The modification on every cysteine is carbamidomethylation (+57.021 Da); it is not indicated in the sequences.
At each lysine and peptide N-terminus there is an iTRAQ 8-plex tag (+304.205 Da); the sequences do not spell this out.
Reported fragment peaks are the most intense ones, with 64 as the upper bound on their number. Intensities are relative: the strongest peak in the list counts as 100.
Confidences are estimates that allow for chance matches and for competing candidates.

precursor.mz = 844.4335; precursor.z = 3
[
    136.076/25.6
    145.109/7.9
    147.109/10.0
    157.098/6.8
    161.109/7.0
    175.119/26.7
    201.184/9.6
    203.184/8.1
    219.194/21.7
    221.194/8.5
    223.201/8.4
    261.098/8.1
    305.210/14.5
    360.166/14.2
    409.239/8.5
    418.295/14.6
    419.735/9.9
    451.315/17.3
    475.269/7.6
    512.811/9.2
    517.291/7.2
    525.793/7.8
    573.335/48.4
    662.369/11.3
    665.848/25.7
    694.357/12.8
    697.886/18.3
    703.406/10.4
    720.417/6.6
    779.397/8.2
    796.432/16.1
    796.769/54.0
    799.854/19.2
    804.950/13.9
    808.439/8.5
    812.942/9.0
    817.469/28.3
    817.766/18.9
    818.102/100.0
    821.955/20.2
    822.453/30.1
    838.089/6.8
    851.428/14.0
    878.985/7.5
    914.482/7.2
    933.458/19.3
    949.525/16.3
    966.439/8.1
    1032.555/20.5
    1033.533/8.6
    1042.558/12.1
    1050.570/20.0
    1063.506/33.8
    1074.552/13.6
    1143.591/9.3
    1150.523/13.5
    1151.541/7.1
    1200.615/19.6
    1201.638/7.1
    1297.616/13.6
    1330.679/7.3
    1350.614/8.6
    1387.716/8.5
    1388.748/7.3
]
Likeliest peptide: ITTNSGATIAFSPDYDPTSLR (99%)
Modifications: only the fixed ones
Matched intensity: 28%
Protein: biotin carboxylase (PTTT1_LOCUS32699, A0A8J9T785)
Protein positions: 672-692
Taxon: Phaeodactylum tricornutum
Explained peaks: imm(Y) 136.076, y1 175.119, tag ion 305.210, b1 418.295, y5 573.335, y7 851.428, b7 949.525, y8 966.439, b8-H2O 1032.555, b8-NH3 1033.533, b8 1050.570, y9 1063.506, y10 1150.523, y11 1297.616, y12-H2O 1350.614

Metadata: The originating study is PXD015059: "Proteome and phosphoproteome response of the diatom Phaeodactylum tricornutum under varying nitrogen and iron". Biological source: Phaeodactylum tricornutum. Experimental condition: material: cells. For digestion, trypsin was used. What were the spectra measured on? LTQ Orbitrap Velos.